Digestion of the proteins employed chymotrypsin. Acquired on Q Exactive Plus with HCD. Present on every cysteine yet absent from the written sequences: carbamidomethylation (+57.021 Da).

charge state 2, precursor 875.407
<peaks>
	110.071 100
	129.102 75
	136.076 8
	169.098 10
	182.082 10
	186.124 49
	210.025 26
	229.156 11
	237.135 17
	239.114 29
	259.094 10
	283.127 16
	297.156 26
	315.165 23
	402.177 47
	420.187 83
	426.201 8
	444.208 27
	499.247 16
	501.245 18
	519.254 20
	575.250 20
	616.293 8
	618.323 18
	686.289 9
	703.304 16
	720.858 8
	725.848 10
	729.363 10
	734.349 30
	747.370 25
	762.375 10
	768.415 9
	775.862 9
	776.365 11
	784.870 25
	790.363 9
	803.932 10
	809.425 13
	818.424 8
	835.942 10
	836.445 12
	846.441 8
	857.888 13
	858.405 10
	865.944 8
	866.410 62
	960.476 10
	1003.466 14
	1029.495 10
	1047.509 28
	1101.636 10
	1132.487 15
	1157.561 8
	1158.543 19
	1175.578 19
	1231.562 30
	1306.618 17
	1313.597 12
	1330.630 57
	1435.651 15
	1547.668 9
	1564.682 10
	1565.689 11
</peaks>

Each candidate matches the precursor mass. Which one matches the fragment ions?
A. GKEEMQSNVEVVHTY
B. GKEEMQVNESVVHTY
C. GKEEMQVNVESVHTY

GKEEMQSNVEVVHTY, labeled A.

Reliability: secure
What each peak is:
| m/z | ion |
|---|---|
| 110.071 | H immonium |
| 420.187 | y3 |
| 866.410 | prec-H2O²⁺ |
| 1330.630 | b12 |
| 186.124 | b2 |
| 402.177 | y3-H2O |
| 734.349 | b13²⁺ |
| 1231.562 | b11 |
| 239.114 | internal HT |
| 1047.509 | y9 |
| 444.208 | b4 |
| 297.156 | b3-H2O |
| 784.870 | b14²⁺ |
| 747.370 | y6 |
| 315.165 | b3 |
| 575.250 | b5 |
| 519.254 | y4 |
| 1158.543 | y10-NH3 |
| 1175.578 | y10 |
| 501.245 | y4-H2O |
| 618.323 | y5 |
| 1306.618 | y11 |
| 237.135 | internal VH |
| 283.127 | y2 |
| 703.304 | b6 |
| 1132.487 | b10 |
| 1435.651 | y12 |
| 1003.466 | b9 |
| 1313.597 | b12-NH3 |
| 1565.689 | y13 isotope |
| 776.365 | b14-NH3²⁺ |
| 182.082 | y1 |
| 1564.682 | y13 |
| 729.363 | y6-H2O |
| 169.098 | b2-NH3 |
| 725.848 | b13-NH3²⁺ |
| 960.476 | y8 |
| 259.094 | internal EE |
| 1029.495 | y9-H2O |
| 775.862 | b14-H2O²⁺ |
| 1547.668 | y13-NH3 |
| 686.289 | b6-NH3 |
| 846.441 | y7 |
| 136.076 | Y immonium |
| 426.201 | b4-H2O |
| 1157.561 | y10-H2O |
| 616.293 | b11²⁺ |